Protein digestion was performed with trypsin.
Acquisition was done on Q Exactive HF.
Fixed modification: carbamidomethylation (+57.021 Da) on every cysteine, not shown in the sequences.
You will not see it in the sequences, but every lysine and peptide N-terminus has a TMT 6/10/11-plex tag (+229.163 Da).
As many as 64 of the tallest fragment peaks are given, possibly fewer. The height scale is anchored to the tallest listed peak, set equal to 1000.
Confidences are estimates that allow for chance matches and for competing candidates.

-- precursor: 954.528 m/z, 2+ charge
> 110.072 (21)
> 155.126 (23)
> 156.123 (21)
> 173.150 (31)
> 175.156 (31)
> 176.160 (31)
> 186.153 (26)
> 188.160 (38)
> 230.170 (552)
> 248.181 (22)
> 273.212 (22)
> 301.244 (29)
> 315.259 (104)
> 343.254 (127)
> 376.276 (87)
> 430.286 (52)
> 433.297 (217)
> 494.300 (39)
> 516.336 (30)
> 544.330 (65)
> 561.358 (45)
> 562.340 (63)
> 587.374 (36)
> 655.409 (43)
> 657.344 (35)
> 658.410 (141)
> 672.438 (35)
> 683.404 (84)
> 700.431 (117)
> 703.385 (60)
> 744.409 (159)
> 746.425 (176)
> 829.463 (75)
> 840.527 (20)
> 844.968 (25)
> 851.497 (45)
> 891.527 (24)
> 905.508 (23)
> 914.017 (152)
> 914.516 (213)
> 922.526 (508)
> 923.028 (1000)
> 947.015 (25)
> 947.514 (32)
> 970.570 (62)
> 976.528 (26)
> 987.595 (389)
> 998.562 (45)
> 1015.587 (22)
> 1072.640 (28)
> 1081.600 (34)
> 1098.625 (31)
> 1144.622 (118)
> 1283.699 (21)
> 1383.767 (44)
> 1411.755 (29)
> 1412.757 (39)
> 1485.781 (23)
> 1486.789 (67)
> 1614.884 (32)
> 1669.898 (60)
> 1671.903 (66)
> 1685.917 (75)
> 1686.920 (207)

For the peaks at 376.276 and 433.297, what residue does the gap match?
Gap 57.021: glycine (G), residue mass 57.021.

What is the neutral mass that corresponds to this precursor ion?
1907.041 Da, which is the difference m/z − 1.00728 multiplied by 2.

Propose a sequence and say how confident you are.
{"ISNRPAFM(+15.99)PSEGK": 0.99}

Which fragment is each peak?
mz,ion
923.028,prec-CH4SO++ iso1
230.170,intact tag
922.526,prec-CH4SO++
987.595,a7
433.297,y2
746.425,y5
343.254,b1
1144.622,b8-H2O
700.431,b4
315.259,a1
376.276,y1
683.404,b4-NH3
829.463,y6-CH4SO
544.330,b3
562.340,y3
430.286,b2
998.562,b7-NH3
851.497,b6-NH3
1412.757,b11-CH4SO iso1
672.438,a4
1098.625,b8-CH4SO
516.336,a3
1411.755,b11-CH4SO
976.528,y7-CH4SO
1015.587,b7

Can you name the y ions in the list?
y1, y2, y3 and y5.

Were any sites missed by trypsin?
The peptide contains none.